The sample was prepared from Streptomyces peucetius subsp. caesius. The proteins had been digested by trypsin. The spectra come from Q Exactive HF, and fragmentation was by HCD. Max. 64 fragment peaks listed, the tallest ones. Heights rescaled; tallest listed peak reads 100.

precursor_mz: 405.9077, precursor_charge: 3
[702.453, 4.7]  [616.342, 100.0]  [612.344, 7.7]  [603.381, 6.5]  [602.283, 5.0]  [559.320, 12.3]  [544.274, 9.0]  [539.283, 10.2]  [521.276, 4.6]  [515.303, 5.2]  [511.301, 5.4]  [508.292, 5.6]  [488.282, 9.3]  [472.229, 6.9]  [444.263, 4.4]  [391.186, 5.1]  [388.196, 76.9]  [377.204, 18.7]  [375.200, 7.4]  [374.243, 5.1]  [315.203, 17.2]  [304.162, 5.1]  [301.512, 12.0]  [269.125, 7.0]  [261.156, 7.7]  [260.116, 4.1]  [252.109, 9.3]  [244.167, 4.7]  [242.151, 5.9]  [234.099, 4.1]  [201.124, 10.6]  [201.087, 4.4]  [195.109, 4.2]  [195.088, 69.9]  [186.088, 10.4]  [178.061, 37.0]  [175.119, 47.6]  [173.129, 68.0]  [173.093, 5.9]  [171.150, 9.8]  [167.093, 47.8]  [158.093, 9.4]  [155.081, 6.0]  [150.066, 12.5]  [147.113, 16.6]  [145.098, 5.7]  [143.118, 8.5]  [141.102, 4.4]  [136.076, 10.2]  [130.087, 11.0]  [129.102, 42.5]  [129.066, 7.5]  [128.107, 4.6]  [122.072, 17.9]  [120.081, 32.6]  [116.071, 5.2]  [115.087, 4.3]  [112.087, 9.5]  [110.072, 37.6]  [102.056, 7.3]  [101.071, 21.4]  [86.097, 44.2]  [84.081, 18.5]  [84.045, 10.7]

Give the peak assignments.
* 84.045 = imm. Q-NH3
* 84.081 = imm. K-NH3
* 86.097 = imm. L/I
* 101.071 = imm. Q
* 129.102 = y1-H2O
* 130.087 = y1-NH3
* 147.113 = y1
* 173.129 = a2
* 201.124 = b2
* 261.156 = y2
* 374.243 = y3
* 444.263 = y8(2+)
* 508.292 = y10(2+)
* 603.381 = y5
* 702.453 = y6

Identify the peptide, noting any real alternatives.
TVGAGQVTKINK
Chance of being right: 0.99

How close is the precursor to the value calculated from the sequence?
With a calculated m/z of 405.9067, the error comes to +2.5 ppm.

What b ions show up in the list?
b2.